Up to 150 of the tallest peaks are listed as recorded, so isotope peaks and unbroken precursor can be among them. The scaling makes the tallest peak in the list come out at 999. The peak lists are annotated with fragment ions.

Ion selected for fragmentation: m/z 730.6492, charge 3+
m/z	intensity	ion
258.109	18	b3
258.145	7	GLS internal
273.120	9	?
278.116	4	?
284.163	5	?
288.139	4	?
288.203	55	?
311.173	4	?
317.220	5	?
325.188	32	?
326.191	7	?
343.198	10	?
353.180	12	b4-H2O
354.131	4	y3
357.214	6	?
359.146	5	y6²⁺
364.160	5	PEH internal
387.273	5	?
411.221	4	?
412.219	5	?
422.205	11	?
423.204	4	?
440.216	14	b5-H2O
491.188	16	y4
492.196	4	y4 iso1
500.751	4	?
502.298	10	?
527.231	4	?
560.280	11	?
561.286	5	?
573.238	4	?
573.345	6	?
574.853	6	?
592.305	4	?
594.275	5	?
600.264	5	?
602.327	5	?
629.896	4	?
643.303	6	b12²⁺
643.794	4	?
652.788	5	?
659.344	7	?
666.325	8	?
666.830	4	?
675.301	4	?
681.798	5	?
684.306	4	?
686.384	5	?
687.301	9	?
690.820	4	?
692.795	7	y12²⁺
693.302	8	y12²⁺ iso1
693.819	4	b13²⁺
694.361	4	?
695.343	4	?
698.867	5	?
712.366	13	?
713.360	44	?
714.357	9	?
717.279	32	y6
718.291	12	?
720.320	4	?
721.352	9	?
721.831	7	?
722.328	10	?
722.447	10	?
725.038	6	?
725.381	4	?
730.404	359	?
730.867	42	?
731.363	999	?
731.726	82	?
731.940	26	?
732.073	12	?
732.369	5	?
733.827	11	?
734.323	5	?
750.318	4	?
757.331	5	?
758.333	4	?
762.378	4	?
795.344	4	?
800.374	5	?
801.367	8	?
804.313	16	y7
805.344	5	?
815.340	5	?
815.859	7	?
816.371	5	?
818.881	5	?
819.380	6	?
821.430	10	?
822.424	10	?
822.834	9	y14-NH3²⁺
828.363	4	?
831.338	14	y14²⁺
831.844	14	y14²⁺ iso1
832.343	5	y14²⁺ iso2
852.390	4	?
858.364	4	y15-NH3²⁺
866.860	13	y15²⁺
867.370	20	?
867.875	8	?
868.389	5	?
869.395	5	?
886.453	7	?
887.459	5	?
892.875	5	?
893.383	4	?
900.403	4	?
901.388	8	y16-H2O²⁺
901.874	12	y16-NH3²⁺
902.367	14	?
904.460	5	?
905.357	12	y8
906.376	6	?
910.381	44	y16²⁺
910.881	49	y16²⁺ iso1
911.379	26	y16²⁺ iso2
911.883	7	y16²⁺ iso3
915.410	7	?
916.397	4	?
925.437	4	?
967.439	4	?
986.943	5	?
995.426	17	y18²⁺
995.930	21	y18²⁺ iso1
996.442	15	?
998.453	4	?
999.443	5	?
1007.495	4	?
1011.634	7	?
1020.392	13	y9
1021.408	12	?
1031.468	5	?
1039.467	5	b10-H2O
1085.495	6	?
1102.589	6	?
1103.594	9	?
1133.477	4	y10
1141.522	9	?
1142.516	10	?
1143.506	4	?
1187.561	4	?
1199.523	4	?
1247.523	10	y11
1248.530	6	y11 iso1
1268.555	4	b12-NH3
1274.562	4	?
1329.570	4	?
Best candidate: EAGLSAYNHNLDTSPEHYGD
How sure: secure
Other contenders: none found
Chemical formula: C93H132N26O36
Share of listed intensity explained: 17%
Bonds covered: 14 of 19
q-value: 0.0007
Organism: Myxococcus xanthus
Measured neutral mass: 2188.926 Da
Peptide ends: one end was not made by the enzyme
Residues the ladder does not order: E1-A2, Y7-N8, P15-E16, Y18-D20

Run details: The sample was prepared from Myxococcus xanthus. Experimental condition: material: cells; treatment: biotin 100 µM and cephalexin 35 µg/ml; time: 4 h; medium: 1% CTT liquid medium; extract: streptavidin enrichment of biotinylated proteins, on-bead tryptic digest. Digestion protease: trypsin. Mass spectrometer: Orbitrap Exploris 480. Fragmentation method: HCD.